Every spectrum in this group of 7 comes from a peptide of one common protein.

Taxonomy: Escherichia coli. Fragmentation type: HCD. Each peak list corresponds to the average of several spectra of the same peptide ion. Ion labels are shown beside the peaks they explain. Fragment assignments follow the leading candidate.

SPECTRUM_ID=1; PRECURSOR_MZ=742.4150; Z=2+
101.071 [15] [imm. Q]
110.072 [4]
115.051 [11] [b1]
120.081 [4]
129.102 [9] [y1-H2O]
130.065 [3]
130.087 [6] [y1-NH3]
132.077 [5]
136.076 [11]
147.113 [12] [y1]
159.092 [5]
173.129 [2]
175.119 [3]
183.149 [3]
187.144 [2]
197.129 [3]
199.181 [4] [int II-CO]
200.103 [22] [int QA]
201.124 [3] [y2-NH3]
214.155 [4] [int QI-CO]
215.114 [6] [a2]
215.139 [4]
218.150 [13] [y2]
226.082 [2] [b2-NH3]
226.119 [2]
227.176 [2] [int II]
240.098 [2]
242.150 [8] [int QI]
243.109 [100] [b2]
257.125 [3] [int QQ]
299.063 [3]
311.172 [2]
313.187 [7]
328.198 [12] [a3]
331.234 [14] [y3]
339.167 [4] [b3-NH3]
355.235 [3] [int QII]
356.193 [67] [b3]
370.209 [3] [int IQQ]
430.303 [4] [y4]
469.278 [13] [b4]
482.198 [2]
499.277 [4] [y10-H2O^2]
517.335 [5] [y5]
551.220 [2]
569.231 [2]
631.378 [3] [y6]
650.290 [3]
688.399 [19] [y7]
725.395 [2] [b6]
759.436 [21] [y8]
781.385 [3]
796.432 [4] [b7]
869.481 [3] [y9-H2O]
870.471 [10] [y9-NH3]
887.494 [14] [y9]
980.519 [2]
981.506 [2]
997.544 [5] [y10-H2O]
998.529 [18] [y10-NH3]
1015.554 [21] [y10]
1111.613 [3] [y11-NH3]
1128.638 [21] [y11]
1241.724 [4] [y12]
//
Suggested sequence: (+43.01)-AQIIQQAGNSVLAK
Match probability: 0.99

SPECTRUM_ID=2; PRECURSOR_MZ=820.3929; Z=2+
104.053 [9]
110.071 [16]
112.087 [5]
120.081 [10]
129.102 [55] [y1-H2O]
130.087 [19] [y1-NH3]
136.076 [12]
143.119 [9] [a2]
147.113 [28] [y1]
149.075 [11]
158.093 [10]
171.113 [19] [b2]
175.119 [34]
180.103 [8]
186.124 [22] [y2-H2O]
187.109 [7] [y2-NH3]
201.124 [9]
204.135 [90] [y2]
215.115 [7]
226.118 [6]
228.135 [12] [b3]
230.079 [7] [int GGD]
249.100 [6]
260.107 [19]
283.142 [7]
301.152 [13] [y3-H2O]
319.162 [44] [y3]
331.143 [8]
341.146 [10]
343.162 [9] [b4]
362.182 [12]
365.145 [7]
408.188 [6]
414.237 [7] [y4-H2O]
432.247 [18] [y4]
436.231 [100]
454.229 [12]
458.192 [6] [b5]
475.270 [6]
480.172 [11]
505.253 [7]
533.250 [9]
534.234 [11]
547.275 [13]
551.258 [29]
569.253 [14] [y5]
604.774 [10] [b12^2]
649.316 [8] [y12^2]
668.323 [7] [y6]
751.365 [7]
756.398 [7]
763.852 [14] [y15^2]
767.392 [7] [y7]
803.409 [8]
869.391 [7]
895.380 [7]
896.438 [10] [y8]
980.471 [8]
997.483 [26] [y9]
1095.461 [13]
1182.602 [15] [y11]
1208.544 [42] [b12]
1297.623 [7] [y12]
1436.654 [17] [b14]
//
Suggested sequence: LGGDDGKTEVVDIDGK with a sodium ion in place of a proton (+21.982 Da) (unlocalised)
Match probability: 0.99

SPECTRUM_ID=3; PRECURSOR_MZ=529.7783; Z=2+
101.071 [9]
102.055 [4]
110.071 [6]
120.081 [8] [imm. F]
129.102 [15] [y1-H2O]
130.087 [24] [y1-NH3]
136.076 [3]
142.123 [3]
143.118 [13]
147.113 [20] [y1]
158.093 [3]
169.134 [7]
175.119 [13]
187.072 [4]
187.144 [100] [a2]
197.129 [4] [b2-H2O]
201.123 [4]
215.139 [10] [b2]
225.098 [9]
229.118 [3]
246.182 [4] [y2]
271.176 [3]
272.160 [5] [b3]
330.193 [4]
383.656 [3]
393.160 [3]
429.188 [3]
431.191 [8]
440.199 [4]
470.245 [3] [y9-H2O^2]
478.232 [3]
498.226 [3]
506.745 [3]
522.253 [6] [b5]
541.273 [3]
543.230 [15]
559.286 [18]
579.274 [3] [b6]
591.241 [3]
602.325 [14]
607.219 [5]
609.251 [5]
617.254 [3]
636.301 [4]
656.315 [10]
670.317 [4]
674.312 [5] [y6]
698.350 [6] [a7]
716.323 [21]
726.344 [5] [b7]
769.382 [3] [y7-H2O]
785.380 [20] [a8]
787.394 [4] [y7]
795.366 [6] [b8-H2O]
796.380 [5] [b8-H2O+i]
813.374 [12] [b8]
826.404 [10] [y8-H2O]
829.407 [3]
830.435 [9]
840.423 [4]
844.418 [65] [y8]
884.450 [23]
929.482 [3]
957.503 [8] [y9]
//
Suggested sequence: TLGLDGFSVK, carrying a sodium ion in place of a proton (+21.982 Da) at an undetermined site
Match probability: 0.99

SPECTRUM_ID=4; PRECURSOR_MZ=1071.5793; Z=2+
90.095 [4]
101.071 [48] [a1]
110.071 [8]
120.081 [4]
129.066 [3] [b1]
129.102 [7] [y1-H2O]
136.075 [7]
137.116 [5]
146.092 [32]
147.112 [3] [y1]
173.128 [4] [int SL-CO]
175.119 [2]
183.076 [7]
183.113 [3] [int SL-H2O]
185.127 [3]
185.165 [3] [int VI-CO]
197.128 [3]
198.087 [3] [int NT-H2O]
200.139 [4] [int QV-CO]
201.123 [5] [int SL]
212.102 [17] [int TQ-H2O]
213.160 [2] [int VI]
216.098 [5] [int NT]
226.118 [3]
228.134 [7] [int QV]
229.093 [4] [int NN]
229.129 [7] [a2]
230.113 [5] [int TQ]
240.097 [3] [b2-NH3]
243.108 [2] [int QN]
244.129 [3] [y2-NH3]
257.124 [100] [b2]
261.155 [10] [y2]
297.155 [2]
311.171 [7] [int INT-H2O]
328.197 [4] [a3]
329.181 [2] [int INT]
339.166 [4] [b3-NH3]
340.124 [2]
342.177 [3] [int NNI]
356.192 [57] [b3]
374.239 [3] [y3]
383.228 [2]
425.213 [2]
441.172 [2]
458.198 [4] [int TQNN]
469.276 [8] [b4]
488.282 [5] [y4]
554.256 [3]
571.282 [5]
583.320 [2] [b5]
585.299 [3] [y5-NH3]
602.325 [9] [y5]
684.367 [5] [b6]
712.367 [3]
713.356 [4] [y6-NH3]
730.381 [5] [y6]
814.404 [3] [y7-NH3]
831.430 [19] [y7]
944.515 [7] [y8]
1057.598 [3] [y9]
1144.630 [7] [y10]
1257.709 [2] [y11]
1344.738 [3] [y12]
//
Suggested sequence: (+57.02)-AQVINTNSLSLITQNNINK
Match probability: 0.99

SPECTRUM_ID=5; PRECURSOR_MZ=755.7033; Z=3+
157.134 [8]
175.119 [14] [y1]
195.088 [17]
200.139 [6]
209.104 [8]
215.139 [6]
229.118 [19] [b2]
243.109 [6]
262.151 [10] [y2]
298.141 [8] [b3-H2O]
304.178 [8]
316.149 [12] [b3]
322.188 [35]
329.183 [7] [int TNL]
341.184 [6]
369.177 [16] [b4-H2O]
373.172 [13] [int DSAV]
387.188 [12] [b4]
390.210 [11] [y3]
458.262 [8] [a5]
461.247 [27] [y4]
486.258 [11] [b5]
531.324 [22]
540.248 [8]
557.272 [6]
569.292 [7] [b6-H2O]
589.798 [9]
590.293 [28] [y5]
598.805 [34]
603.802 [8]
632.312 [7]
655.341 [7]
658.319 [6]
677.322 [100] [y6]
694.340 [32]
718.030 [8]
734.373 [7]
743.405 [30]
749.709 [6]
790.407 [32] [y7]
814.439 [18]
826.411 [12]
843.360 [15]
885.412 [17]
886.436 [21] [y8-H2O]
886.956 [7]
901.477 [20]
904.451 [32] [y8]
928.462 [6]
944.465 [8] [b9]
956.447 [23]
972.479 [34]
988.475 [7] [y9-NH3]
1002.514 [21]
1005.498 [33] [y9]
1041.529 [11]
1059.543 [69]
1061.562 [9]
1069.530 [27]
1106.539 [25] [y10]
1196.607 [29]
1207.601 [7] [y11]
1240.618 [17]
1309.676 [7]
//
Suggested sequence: LDSAVTNL(+15.99)NNTTTNLSEAQSR
Match probability: 0.99

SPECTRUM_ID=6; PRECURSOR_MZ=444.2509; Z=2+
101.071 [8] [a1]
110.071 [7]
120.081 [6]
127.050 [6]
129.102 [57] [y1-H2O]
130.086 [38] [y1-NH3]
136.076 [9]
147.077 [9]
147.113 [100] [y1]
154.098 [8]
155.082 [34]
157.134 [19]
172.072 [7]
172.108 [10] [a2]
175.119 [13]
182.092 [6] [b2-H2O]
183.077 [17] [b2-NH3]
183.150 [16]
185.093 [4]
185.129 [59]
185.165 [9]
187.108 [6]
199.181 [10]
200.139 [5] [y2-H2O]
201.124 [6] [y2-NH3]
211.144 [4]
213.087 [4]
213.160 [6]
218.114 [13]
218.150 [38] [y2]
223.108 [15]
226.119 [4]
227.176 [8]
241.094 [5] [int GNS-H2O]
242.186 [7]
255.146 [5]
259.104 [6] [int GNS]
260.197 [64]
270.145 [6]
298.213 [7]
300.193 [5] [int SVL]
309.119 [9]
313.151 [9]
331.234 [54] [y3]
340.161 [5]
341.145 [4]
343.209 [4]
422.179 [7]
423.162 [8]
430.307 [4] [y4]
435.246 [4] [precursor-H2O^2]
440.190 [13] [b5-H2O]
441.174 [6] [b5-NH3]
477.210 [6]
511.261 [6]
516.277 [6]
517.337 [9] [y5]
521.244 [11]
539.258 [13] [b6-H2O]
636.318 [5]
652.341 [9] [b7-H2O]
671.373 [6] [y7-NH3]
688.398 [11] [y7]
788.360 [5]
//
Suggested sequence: QAGNSVLAK
Match probability: 0.99

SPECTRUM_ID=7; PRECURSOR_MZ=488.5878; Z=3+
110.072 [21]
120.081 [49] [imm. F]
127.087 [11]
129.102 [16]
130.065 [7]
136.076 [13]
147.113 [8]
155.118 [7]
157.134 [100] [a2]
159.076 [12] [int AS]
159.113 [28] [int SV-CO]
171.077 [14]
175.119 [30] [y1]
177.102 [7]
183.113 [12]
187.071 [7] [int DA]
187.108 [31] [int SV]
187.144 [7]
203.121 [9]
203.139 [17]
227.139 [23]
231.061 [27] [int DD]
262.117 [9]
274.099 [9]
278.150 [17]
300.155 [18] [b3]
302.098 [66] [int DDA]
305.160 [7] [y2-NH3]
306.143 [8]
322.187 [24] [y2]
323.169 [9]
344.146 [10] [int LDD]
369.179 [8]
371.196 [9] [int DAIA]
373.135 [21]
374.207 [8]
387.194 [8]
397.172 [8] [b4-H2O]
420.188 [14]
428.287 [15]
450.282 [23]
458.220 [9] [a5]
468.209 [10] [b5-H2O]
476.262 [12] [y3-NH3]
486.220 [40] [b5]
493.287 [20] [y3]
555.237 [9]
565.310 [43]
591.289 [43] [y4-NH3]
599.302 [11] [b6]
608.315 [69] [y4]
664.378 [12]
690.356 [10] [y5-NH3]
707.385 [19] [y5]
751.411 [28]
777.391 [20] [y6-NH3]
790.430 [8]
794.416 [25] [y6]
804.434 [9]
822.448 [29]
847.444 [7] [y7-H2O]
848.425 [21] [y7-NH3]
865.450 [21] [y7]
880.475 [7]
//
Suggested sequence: ALDDAIASVDK(+43.01)FR
Match probability: 0.99

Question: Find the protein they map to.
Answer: Flagellin (fliC, P04949).

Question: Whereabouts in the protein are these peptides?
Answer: AQVINTNSLSLITQNNINK (2-20), TLGLDGFSVK (167-176), LGGDDGKTEVVDIDGK (361-376), ALDDAIASVDKFR (413-425), LDSAVTNLNNTTTNLSEAQSR (435-455), AQIIQQAGNSVLAK (471-484), QAGNSVLAK (476-484).

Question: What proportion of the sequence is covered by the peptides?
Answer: Together they cover 93 out of 498 residues (19%).